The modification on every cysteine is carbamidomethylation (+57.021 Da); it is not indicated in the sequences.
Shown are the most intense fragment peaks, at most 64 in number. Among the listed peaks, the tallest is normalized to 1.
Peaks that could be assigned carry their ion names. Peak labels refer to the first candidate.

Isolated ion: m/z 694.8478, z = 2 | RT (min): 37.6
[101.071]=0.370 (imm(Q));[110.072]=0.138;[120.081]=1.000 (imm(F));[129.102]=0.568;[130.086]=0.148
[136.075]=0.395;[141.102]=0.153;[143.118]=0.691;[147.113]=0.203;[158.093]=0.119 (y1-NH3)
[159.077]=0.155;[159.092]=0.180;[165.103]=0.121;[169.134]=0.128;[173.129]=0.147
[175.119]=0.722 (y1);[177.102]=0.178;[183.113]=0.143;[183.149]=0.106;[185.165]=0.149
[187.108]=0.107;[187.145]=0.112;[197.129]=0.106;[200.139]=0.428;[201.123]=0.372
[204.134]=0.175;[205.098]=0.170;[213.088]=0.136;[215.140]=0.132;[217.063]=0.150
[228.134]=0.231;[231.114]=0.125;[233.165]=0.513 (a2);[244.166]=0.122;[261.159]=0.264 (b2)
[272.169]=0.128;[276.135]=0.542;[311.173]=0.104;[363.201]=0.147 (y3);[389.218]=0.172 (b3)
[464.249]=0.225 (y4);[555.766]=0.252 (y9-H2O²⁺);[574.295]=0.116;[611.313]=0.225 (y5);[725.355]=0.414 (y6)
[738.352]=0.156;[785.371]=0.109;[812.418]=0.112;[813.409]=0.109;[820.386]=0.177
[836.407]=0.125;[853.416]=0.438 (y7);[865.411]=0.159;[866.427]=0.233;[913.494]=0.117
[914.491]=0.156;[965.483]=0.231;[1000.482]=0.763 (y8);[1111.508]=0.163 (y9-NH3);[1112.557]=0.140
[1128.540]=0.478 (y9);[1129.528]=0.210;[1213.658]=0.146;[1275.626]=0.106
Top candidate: IFQFQNFTSTR [0.99]
PTMs: none
Chemical formula: C64H93N17O18
Monoisotopic mass: 1387.6884 Da
Intensity explained: 41%
Bonds covered: 8 of 10
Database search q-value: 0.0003
Measured neutral mass: 1387.681 Da

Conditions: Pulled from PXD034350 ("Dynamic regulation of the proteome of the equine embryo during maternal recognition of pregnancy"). The sample derives from Equus caballus. Experimental condition: material: embryo (conceptus). Digestion: trypsin. Acquired on Q Exactive HF with HCD.